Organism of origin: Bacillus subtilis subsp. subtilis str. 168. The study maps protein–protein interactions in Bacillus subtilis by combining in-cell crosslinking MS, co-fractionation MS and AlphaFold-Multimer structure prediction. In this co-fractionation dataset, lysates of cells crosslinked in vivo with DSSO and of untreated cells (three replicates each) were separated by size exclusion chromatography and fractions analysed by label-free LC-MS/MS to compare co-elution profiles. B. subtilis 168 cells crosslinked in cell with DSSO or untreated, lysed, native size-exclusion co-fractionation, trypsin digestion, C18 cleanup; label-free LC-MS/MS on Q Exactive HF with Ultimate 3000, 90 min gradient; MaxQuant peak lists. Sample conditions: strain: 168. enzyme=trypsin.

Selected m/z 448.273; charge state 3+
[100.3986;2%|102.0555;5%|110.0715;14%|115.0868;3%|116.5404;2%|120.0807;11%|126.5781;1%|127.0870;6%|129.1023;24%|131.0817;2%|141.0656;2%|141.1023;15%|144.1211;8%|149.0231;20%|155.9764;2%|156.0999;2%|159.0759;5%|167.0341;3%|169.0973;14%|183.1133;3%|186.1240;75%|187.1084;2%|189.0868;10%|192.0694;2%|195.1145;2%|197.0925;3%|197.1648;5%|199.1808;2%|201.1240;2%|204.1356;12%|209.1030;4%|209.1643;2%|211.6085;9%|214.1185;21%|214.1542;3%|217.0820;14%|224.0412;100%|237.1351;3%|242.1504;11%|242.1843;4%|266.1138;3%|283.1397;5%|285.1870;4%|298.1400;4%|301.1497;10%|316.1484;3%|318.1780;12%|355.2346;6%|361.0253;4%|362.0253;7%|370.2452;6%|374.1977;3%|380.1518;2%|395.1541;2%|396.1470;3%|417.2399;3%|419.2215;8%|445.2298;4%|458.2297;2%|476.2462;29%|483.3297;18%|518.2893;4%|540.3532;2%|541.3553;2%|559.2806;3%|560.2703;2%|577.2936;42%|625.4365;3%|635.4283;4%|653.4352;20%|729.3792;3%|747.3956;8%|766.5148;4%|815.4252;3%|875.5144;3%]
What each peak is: 129.10 is y1-H2O; 186.12 is y2-H2O; 187.11 is y2-NH3; 204.14 is y2; 242.18 is b2; 301.15 is y3-NH3; 318.18 is y3; 355.23 is int. LQL; 370.25 is b3; 374.20 is y8++; 419.22 is y4; 458.23 is y5-H2O; 476.25 is y5; 483.33 is b4; 559.28 is y6-H2O; 560.27 is y6-NH3; 577.29 is y6; 625.44 is a6; 635.43 is b6-H2O; 653.44 is b6; 729.38 is y8-H2O; 747.40 is y8; 766.51 is b7
Candidate: KLQLIGITGTNGK
Chance of being right: 99%
Modifications: none; Protein match: UDP-N-acetylmuramoyl-L-alanyl-D-glutamate--2,6-diaminopimelate ligase (murE, Q03523); Location: 101-113; Taxon: Bacillus subtilis; Precursor neutral mass: 1341.797 Da